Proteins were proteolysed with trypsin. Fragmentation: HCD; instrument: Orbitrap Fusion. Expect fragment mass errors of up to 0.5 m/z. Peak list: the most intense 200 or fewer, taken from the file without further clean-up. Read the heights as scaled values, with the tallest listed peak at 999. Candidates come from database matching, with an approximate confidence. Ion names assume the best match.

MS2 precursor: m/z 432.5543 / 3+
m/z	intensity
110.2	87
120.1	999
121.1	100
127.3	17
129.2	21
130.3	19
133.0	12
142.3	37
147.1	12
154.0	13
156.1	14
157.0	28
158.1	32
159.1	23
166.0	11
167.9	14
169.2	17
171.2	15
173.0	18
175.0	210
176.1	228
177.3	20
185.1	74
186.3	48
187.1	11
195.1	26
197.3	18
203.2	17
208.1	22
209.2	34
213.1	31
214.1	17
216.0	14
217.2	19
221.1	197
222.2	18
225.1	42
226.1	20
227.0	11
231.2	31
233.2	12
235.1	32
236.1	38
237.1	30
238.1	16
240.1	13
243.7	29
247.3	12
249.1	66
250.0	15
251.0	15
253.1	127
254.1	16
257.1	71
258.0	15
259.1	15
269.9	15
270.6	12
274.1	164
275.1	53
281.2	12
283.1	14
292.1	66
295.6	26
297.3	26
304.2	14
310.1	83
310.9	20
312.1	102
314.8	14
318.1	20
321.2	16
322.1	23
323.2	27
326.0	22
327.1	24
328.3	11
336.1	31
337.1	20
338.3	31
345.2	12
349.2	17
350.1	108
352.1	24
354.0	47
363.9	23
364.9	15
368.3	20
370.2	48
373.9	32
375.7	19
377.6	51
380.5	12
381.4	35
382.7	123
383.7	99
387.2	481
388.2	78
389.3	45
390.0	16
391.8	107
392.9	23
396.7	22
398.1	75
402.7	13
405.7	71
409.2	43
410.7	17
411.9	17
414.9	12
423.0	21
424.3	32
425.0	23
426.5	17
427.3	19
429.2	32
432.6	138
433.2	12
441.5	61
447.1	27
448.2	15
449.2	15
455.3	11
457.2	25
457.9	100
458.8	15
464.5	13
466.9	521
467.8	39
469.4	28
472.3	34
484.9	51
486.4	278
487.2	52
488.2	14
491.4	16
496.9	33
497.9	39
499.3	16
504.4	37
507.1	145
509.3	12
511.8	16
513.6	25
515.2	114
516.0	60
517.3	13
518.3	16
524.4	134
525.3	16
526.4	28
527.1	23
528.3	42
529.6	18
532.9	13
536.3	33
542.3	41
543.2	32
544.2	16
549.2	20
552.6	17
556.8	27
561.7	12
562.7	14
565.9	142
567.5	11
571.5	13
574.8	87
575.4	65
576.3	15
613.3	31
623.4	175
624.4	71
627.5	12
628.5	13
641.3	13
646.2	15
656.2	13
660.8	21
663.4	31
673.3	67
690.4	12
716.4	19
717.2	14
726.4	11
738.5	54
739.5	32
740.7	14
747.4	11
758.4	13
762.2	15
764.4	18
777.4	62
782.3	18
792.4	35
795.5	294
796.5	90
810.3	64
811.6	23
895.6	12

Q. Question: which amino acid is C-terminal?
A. Residue: arginine (R).

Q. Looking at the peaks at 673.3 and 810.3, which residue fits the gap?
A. The separation is 137.0, consistent with histidine (H) at residue mass 137.1.

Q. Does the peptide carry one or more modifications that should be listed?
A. No modification to report.

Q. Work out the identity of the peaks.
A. 175.0 = y1; 274.1 = y2; 387.2 = y3; 486.4 = y4; 623.4 = y5; 312.1 = y5++; 738.5 = y6; 795.5 = y7; 466.9 = y8++; 524.4 = y9++; 350.1 = y9+++; 574.8 = y10++; 249.1 = b2; 673.3 = b6; 810.3 = b7; 457.9 = y8-H2O++; 515.2 = y9-H2O++; 565.9 = y10-H2O++; 221.1 = a2; 110.2 = immonium H; 120.1 = immonium F; 388.2 = y3 iso1; 487.2 = y4 iso1; 624.4 = y5 iso1; 739.5 = y6 iso1; 796.5 = y7 iso1

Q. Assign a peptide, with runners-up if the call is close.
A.
#1 FTDHGDHVIVR 99%

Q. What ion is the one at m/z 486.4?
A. Ion: y4. m/z: 486.4. Corresponds to the last 4 residues (VIVR), charge 1+.

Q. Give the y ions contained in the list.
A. y1, y2, y3, y4, y5, y6, y7, y8, y9 and y10.

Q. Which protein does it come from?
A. SfnB family sulfur acquisition oxidoreductase (KEC54_20650, A0AAX3WD66), residues 163 to 173; it is shared, with other genes numbering 1.

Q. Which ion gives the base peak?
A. The ion immonium F accounts for m/z 120.1: the immonium ion of phenylalanine.